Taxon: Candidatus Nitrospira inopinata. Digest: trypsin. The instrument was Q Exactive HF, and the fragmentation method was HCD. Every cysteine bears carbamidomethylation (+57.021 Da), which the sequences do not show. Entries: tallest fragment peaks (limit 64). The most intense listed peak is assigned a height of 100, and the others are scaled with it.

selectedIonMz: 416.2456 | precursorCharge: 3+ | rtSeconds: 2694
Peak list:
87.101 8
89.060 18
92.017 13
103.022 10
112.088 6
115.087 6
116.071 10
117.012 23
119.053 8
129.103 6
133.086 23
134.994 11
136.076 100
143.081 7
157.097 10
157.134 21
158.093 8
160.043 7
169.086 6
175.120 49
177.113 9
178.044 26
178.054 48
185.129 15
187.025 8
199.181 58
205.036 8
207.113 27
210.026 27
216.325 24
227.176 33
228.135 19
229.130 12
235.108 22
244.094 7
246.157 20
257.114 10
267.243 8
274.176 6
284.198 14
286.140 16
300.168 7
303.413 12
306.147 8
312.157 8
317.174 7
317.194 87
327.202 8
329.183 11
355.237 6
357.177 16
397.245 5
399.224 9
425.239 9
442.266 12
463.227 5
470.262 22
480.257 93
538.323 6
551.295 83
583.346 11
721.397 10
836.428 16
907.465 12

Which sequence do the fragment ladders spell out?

The neutral mass calculated from the precursor m/z 416.2456 and charge 3+ is 1245.715 Da.

y ions read from the C-terminal end; the starting point is water plus a proton (19.018):
y1 175.120: +156.102 = R
y2 246.157: +71.037 = A
y3 317.194: +71.037 = A
y4 480.257: +163.063 = Y
y5 551.295: +71.038 = A
y7 721.397: +170.102 = a gap (could be A + V, or G + L/I, in either order)
y8 836.428: +115.031 = D
y9 907.465: +71.037 = A
From the final y ion to the whole peptide (MH+): 339.26 = an unread stretch

Take a proton (1.007) as the start and read the b series from the N-terminus:
b2 227.176: +226.169 = perhaps L/I + L/I
b 583.346: +356.170 = an unread stretch

From b 227.176, y 907.465 and the neutral mass: 113.09 = L/I
From b 583.346, y 721.397 and the neutral mass: 57.01 = G
From b 583.346, y 551.295 and the neutral mass: 113.09 = L/I

These steps get as far as <226.169>LADGLAYAAR, leaving the gaps open. Read L as L or I.

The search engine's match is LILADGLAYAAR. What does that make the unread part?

226.169: LI, 226.168 by calculation
Total: 1245.708 Da calculated, 1245.715 Da from the precursor.

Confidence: confident
Fragment assignments: {"immonium Y": 136.08, "y_4": 480.26, "y_3": 317.19, "y_5": 551.30, "a_2": 199.18, "y_1": 175.12, "b_2": 227.18, "internal AY-CO": 207.11, "internal AY": 235.11, "internal LA-CO": 157.13, "y_2": 246.16, "y_8": 836.43, "internal DGL": 286.14, "internal LADG": 357.18, "internal LA": 185.13, "y_2-NH3": 229.13, "y_9": 907.47, "b_6": 583.35, "y_7": 721.40, "internal AYA": 306.15, "y_1-NH3": 158.09, "internal ADG": 244.09, "y_3-NH3": 300.17, "internal AA": 143.08, "immonium R-NH3": 112.09, "internal AA-CO": 115.09, "y_4-NH3": 463.23}